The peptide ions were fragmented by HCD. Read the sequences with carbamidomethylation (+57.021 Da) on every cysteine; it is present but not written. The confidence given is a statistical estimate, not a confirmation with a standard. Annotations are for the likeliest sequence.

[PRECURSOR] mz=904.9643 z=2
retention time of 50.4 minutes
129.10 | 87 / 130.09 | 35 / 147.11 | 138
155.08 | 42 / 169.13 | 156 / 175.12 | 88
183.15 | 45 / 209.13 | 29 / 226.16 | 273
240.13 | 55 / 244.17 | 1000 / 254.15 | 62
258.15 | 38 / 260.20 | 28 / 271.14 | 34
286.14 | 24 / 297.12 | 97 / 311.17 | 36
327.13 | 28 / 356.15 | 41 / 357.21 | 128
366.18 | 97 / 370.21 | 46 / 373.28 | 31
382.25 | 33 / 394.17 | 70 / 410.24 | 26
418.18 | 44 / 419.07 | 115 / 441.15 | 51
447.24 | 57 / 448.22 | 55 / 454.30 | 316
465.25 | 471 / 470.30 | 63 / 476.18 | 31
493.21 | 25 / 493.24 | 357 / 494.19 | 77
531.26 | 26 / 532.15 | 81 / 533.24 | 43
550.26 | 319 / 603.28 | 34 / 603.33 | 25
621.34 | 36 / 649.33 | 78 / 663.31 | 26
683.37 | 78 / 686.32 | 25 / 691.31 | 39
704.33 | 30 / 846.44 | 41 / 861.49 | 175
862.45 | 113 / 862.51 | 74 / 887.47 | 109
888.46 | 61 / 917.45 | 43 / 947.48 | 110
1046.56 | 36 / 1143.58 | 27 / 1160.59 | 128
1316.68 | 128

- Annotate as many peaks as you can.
  y1-H2O 129.10
y1-NH3 130.09
y1 147.11
int(GP) 155.08
y2-H2O 226.16
y2 244.17
int(GPV) 254.15
int(GVN) 271.14
b3 297.12
int(GPVG) 311.17
int(GGDP) 327.13
a4 366.18
int(VGVN) 370.21
b4 394.17
y4 454.30
a5 465.25
b5 493.24
b6-NH3 533.24
b6 550.26
b7 649.33
y7 683.37
b9 862.45
y9 947.48
y11 1160.59
y13 1316.68

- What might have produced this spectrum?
  (pyro)-QQGPVGVNVTYGGDPIPK (99%)

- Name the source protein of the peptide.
  Filamin-A (FLNA, P21333), residues 941 to 958.